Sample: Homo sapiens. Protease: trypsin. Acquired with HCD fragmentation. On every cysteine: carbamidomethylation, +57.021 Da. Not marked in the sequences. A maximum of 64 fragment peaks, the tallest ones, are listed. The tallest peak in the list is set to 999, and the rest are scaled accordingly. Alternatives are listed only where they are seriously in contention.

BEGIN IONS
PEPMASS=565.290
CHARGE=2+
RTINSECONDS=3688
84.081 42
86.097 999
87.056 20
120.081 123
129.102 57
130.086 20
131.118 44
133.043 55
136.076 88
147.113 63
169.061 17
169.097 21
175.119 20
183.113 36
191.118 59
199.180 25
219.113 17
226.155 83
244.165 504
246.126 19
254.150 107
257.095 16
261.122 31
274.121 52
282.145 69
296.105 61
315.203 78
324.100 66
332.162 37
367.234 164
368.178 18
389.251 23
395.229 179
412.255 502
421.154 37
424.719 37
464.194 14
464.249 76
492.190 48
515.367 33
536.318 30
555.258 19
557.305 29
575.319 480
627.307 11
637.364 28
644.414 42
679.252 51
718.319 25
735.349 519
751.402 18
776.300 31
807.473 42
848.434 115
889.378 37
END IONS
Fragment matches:
- 147.11: y1 +K
- 244.17: y2 +P
- 315.20: y3 +A
- 412.26: y4 +P
- 575.32: y5 +Y
- 735.35: y6 +C
- 368.18: y6^2
- 848.43: y7 +L
- 424.72: y7^2
- 169.06: b2 +[Gln->pyro-Glu]-QG
- 282.15: b3 +I
- 395.23: b4 +L
- 555.26: b5 +C
- 718.32: b6 +Y
- 129.10: y1-H2O
- 130.09: y1-NH3
- 226.16: y2-H2O
- 254.15: a3
- 367.23: a4
- 169.10: int(PA)
- 246.13: int(LC-CO)
- 261.12: int(YP)
- 274.12: int(LC)
- 296.11: int(CY-CO)
- 324.10: int(CY)
- 332.16: int(YPA)
- 421.15: int(CYP)
- 492.19: int(CYPA)
- 84.08: imm. K-NH3
- 86.10: imm. L/I
- 133.04: imm. C(cam)
- 136.08: imm. Y
Sequence: [Gln->pyro-Glu]-QGILCYPAPK 0.99
Formula: C52H80N12O14S
Source protein: Methyl-CpG-binding domain protein 1 (MBD1, Q9UIS9)
Position in protein: 66-75
Protein's organism: Homo sapiens
Observed mass: 1128.565 Da
Order not shown by the fragments: Q1-G2